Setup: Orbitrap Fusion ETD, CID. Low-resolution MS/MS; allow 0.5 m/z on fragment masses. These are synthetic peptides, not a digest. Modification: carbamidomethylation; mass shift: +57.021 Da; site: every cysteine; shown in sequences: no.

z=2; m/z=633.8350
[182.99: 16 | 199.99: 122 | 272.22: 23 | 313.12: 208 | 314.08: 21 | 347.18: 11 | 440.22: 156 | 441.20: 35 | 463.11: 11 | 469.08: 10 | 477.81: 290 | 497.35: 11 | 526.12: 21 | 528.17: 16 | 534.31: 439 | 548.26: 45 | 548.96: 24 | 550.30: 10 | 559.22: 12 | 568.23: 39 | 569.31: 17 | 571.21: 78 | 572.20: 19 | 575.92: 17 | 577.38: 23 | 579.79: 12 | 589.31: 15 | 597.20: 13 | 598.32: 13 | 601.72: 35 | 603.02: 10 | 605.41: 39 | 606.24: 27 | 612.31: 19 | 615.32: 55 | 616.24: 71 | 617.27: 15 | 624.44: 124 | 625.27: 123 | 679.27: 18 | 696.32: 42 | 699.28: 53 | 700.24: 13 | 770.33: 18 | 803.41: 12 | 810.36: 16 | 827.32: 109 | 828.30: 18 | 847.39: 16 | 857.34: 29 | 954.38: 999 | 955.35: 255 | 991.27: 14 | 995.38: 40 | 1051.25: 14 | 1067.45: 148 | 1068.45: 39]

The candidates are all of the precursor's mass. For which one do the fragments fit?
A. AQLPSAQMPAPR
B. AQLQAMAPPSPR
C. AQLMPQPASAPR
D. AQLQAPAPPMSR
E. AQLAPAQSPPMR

A, sequence AQLPSAQMPAPR. Looking at matched b and y ions, we get 18 for A, 11 for B, 9 for C, 8 for D and 7 for E.

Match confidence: 99%
Labelled peaks: y2 = 272.22; y4 = 440.22; y5 = 571.21; y6 = 699.28; y8 = 857.34; y9 = 954.38; y9^2+ = 477.81; y10 = 1067.45; y10^2+ = 534.31; b2 = 199.99; b3 = 313.12; b6 = 568.23; b7 = 696.32; b8 = 827.32; b10 = 995.38; y4 iso1 = 441.20; b6 iso1 = 569.31; y5 iso1 = 572.20; y6 iso1 = 700.24; b8 iso1 = 828.30; y9 iso1 = 955.35; y10 iso1 = 1068.45